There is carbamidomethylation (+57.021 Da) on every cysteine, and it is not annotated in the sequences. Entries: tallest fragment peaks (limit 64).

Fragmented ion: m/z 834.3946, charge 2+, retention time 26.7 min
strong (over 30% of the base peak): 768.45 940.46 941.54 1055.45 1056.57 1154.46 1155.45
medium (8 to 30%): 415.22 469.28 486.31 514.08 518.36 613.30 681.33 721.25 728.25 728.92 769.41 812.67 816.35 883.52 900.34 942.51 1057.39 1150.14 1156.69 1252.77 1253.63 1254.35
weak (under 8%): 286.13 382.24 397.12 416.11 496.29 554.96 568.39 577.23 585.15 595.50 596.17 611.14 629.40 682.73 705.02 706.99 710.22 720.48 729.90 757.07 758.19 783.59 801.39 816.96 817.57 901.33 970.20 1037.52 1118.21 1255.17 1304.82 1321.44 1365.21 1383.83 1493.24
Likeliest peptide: VGEEVVDGDSYTLER (0.99)
Modifications: none
Elemental formula: C70H110N18O29
Monoisotopic mass: 1666.7686 Da
Precursor error: +3.6 ppm
Explained intensity: 68%
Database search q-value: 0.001
Organism: Trypanosoma brucei
Measured neutral mass: 1666.775 Da
Order not shown by the fragments: V1-E4, T12-R15
Ion assignments: 397.12 b4-18, 415.22 b4, 486.31 a5, 496.29 b5-18, 514.08 b5, 518.36 y4, 613.30 b6, 681.33 y5, 710.22 b7-18, 728.25 b7, 768.45 y6, 769.41 y6 M+1, 883.52 y7, 900.34 b9, 901.33 b9 M+1, 940.46 y8, 941.54 y8 M+1, 1037.52 y9-18, 1055.45 y9, 1056.57 y9 M+1, 1154.46 y10, 1155.45 y10 M+1, 1253.63 y11

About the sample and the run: The sample was taken from Trypanosoma brucei. Conditions of this sample: material: cell lysate; treatment: affinity pull-down with TbUMSBP2 bait; extract: high-salt eluate, SDS-PAGE gel band, tryptic digest. The digesting enzyme was trypsin. Note that the data were acquired on LTQ Orbitrap with CID fragmentation. Fragment m/z values are accurate only to about 0.5.